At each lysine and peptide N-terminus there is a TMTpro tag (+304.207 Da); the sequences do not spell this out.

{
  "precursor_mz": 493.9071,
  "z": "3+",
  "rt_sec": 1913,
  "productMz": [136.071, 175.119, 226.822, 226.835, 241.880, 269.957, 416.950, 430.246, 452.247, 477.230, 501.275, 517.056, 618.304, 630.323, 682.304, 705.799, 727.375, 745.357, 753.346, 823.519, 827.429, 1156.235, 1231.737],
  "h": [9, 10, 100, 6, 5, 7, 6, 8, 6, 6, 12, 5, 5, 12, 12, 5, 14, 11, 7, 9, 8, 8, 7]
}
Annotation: 175.119 y1, 430.246 y4, 501.275 y5, 630.323 y6, 727.375 y7, 452.247 b1, 682.304 b3, 753.346 b4, 618.304 b3-CH4SO
What it could be:
1. M(+15.99)DDAPEASAPR	0.99
PTMs: oxidation on M1
Formula: C54[13C]7H99N15[15N]2O23S
Calculated mass: 1478.6996 Da
Mass error: -0.1 ppm
Matched intensity: 31%
Backbone bonds with an ion: 7 of 10
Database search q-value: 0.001
Source protein: S1 motif domain-containing protein (Bd0954, Q6MPA5)
Taxon: Bdellovibrio bacteriovorus
Measured neutral mass: 1478.699 Da

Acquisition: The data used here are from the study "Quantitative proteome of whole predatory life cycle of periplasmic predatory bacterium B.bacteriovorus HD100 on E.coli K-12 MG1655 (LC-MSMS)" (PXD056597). The biological material was derived from Bdellovibrio bacteriovorus HD100. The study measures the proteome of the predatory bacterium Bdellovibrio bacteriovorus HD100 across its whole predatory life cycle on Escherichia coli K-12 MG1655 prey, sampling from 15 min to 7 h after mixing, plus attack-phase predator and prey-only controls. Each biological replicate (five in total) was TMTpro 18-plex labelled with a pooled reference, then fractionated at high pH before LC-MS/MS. Sample conditions: strain: HD100 and K-12 MG1655; material: cell pellet; genotype: wild type; medium: Ca/HEPES buffer. Enzyme: trypsin. Measured on Orbitrap Fusion Lumos.